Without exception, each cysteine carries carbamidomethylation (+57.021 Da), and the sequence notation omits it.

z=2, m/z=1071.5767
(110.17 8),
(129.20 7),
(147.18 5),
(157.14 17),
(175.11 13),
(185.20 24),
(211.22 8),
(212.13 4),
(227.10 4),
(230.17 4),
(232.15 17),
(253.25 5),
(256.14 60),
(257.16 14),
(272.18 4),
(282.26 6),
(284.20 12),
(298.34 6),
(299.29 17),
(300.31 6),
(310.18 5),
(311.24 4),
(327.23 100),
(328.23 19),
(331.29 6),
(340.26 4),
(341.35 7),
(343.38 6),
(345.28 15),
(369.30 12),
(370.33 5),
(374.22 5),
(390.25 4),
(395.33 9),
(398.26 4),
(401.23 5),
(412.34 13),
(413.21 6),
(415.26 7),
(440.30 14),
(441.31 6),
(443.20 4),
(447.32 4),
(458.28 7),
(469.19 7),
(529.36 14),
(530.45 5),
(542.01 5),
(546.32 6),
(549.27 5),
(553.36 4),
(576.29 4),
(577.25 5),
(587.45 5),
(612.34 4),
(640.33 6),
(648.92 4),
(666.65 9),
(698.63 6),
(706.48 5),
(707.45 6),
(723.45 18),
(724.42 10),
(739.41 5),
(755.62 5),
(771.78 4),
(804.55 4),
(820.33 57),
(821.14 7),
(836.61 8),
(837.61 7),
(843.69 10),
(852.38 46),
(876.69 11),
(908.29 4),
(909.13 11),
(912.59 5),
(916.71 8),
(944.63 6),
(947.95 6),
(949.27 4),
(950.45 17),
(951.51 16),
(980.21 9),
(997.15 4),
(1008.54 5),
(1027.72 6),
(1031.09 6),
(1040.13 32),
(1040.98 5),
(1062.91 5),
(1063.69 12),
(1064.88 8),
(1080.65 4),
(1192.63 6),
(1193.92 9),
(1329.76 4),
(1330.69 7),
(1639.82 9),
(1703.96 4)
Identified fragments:
y1 +R	175.11
y2 +G	232.15
y3 +I	345.28
y4 +I	458.28
y5 +A	529.36
y7 +GH	723.45
y8 +I	836.61
y10 +LN	1063.69
y12 +HE	1329.76
y15(2+) +PEM(ox)	852.38
b2 +AI	185.20
b3 +A	256.14
b4 +A	327.23
b5 +L	440.30
b9	950.45
y7-NH3	706.48
a4	299.29
a5	412.34
a2 or y1-H2O	157.14
imm H	110.17
y5 iso1	530.45
y7 iso1	724.42
y10 iso1	1064.88
First choice: AIAALPEM(ox)HELNIGHAIIGR - fair, 65%; alternatively AIAAIPEM(ox)HELNIGHAIIGR - speculative, 30%
The sequence fits with Ile and with Leu.

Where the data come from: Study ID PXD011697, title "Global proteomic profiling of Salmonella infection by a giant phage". Sample details: organism: Salmonella enterica serovar Typhimurium; material: cells; medium: M9CA medium with glucose. The peptides come from proteins digested with trypsin. Mass spectrometer used: Orbitrap Fusion Lumos. Fragments were measured at unit resolution, so match them within 0.5 m/z.